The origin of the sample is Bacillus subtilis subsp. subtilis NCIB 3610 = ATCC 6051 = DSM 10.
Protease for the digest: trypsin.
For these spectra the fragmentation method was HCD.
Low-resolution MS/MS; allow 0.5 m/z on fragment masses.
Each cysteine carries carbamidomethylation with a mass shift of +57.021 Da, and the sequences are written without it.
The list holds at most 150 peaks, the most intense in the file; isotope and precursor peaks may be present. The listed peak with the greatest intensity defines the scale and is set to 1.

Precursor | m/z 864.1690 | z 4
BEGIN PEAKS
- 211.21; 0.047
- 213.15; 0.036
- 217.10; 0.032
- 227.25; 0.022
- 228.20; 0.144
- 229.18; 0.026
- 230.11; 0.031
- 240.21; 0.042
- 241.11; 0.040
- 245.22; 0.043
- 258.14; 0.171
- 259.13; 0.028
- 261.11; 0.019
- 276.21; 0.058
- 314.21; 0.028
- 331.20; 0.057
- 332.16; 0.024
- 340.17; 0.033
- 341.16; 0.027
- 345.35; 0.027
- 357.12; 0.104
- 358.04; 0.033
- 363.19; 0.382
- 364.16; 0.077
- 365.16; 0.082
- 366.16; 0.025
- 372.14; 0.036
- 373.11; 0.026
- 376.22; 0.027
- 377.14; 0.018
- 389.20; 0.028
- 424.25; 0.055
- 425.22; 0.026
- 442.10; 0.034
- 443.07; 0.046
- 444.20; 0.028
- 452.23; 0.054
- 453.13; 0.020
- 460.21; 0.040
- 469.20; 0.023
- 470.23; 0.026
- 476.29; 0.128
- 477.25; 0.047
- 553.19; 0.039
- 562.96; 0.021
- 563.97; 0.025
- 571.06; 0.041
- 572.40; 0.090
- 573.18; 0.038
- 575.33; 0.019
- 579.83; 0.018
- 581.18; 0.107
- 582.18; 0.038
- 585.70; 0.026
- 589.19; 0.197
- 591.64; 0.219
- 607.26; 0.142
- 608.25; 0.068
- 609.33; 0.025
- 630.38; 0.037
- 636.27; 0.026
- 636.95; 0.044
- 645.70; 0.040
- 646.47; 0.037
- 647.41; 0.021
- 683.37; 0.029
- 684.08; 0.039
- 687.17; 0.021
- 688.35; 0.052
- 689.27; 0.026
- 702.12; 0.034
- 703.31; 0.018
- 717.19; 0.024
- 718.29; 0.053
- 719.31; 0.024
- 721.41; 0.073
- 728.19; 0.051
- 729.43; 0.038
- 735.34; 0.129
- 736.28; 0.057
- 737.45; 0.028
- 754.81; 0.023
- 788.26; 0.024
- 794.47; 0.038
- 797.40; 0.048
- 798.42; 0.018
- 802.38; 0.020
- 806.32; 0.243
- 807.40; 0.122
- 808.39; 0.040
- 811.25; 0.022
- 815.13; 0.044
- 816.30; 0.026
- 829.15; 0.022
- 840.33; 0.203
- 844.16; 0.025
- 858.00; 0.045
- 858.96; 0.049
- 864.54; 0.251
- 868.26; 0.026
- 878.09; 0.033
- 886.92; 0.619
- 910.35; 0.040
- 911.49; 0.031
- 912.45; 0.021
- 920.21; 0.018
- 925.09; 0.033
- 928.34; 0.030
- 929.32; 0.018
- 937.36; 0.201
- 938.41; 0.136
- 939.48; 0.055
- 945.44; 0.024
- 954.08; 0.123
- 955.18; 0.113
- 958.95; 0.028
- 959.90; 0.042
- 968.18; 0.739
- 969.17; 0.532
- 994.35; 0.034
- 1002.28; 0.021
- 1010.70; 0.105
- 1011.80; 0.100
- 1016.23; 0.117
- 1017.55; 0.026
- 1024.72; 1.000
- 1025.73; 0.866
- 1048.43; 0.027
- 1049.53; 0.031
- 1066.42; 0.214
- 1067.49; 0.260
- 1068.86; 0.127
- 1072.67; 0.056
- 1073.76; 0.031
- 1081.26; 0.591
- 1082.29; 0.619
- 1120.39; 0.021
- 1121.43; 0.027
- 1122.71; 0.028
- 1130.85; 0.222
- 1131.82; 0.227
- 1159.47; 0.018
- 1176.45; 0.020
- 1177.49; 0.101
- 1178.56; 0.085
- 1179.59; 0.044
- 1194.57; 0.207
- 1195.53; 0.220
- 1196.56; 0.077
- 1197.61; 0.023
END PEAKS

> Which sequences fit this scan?
ISNHEFSICMRPNQGYLIVQEMAQMLSEK
ID confidence: 0.98

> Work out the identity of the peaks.
258.14 = y2-H2O | 363.19 = y3 | 364.16 = y3 isotope | 365.16 = b6++ | 452.23 = b4 | 453.13 = b4 isotope | 476.29 = y4 | 477.25 = y4 isotope | 572.40 = b14+++ | 581.18 = b5 | 582.18 = b5 isotope | 607.26 = y5 | 608.25 = y5 isotope | 728.19 = b6 | 735.34 = y6 | 736.28 = y6 isotope | 806.32 = y7 | 807.40 = y7 isotope | 910.35 = b8-H2O | 928.34 = b8 | 929.32 = b8 isotope | 937.36 = y8 | 938.41 = y8 isotope | 968.18 = b16++ | 1024.72 = b17++ | 1048.43 = y9-H2O | 1066.42 = y9 | 1081.26 = b18++ | 1130.85 = b19++ | 1177.49 = y10-NH3 | 1178.56 = y10-NH3 isotope | 1194.57 = y10 or b20++

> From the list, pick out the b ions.
b4, b5, b6, b8, b14, b16, b17, b18 and b19.

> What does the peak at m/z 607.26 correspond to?
m/z 607.26 corresponds to y5, i.e. the last 5 residues (MLSEK), charge 1+.

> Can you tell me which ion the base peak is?
mz=1024.72; ion=b17++; description=the first 17 residues (ISNHEFSICMRPNQGYL), charge 2+

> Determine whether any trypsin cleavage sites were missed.
No.